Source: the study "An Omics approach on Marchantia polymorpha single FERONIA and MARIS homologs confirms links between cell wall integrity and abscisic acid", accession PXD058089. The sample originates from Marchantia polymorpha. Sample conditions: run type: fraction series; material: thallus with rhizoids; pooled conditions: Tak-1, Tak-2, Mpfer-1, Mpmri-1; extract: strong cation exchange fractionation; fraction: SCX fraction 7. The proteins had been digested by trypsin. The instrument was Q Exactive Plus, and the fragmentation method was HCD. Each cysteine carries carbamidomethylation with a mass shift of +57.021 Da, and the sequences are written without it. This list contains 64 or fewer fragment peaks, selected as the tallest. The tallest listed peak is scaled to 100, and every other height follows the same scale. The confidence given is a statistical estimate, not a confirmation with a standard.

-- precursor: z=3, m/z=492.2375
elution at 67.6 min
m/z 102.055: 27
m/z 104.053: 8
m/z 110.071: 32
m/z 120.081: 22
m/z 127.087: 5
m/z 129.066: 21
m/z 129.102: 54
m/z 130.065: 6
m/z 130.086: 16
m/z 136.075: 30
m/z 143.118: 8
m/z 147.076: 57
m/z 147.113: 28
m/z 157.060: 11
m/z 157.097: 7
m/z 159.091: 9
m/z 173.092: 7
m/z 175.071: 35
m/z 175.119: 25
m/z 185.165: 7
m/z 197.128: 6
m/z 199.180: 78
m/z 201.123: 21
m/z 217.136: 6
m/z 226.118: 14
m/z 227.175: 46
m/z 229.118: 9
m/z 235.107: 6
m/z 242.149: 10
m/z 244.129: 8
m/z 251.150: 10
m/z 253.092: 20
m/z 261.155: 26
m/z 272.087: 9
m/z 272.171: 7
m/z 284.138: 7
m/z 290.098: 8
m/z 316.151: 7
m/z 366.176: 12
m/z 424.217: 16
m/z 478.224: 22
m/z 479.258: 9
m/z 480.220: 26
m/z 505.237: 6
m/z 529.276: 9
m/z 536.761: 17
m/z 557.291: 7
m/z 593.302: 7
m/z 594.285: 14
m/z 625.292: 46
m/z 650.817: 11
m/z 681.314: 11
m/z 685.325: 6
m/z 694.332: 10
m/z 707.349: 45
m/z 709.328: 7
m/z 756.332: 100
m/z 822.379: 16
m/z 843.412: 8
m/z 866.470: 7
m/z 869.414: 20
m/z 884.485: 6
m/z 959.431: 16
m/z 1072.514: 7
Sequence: SSDILHDPWYNK, high, 99%
Formula: C67H95N17O21; Calculated monoisotopic mass: 1473.6888 Da; Precursor mass error: +1.2 ppm; Share of listed intensity explained: 45%; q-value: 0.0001; Protein: Malic enzyme (AXG93_473s1040, A0A176W3M0); Position in protein: 47-58; Taxon: Marchantia polymorpha; Precursor neutral mass: 1473.691 Da
Ion assignments:
  147.08 a2
  129.10 y1-18
  707.35 y5
  175.07 b2
  110.07 immonium H
  136.08 immonium Y
  147.11 y1
  480.22 y7^2
  261.16 y2
  536.76 y8^2
  424.22 y3
  130.09 y1-17
  959.43 y7
  822.38 y6
  366.18 internal-LHD
  650.82 y10^2
  157.06 b2-18
  694.33 y11^2
  272.09 b3-18
  479.26 internal-DILH
  159.09 immonium W
  290.10 b3
  244.13 y2-17
  1072.51 y8
  593.30 y9^2
  316.15 internal-SDI
  685.33 y11-18^2